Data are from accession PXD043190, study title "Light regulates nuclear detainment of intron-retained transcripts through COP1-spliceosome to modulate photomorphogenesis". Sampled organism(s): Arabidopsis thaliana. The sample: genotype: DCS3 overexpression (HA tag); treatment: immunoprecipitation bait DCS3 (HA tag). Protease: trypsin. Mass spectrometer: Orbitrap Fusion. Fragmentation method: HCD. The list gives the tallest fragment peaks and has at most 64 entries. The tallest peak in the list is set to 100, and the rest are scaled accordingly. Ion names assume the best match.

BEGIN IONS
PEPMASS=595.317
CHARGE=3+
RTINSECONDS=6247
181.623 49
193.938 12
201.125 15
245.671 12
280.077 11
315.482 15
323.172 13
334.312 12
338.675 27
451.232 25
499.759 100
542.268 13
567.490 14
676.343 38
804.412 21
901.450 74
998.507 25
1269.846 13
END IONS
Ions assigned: y_5 676.343 | y_5^2 338.675 | y_8 +PGA 901.450 | y_8^2 451.232 | y_9 +P 998.507 | y_9^2 499.759 | a_2 201.125 | PPGA internal 323.172
Putative peptide: EVLLSMLPPGAPEQFR 90%
Mods: none | Calculated monoisotopic mass: 1782.9338 Da | Matched intensity: 65% | Backbone bonds with an ion: 3 of 15 | Precursor neutral mass: 1782.929 Da